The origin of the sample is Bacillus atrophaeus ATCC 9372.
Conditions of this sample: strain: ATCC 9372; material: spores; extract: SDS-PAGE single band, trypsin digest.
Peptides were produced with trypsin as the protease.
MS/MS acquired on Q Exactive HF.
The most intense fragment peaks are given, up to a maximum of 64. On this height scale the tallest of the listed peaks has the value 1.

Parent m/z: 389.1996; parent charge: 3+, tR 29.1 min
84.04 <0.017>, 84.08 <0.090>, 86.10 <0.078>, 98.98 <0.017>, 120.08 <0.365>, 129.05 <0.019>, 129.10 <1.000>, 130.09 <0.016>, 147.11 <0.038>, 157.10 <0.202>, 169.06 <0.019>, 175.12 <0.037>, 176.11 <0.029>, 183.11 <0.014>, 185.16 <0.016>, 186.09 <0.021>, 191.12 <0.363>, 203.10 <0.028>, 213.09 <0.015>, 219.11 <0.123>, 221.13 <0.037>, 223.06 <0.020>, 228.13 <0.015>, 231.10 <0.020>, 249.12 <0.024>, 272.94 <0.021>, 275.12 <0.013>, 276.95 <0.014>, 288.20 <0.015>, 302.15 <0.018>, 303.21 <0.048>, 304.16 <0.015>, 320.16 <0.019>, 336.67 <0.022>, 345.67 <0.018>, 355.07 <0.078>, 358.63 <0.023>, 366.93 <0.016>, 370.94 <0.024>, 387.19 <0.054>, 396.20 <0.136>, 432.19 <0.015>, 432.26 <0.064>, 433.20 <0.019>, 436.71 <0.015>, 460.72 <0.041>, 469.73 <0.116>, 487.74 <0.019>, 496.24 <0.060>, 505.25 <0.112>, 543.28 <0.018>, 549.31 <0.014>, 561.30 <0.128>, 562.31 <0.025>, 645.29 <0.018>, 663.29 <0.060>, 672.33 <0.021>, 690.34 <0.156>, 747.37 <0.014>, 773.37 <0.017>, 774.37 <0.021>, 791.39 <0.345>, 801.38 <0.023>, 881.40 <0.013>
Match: GVAFTEEERK
Conf.: high
Other possibilities: none close
Elemental formula: C50H80N14O18
Theoretical neutral mass: 1164.5775 Da
Precursor mass error: -0.5 ppm
Explained intensity: 83%
Backbone bonds with an ion: 8 of 9
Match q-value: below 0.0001
Protein: Malate dehydrogenase (BATR1942_12745, A0ABM5M063)
Order not fixed by the main ion series: G1-V2
Fragment assignments: y1 147.11 | y2 303.21 | y3 432.26 | y4 561.30 | y5 690.34 | y5^2 345.67 | y6 791.39 | y6^2 396.20 | y7^2 469.73 | y8^2 505.25 | b2 157.10 | b3 228.13 | y1-17 130.09 | y4-18 543.28 | y5-18 672.33 | y5-18^2 336.67 | y6-18 773.37 | y6-18^2 387.19 | y7-18^2 460.72 | y8-18^2 496.24 | a2 129.10 | internal-AF-28 191.12 | internal-TE-28 203.10 | internal-TE-18 213.09 | internal-AF 219.11 | internal-FT-28 221.13 | internal-TE 231.10 | internal-FT 249.12 | internal-AFT-18 302.15 | internal-AFT 320.16 | E-18 immonium 84.04 | K-17 immonium 84.08 | F immonium 120.08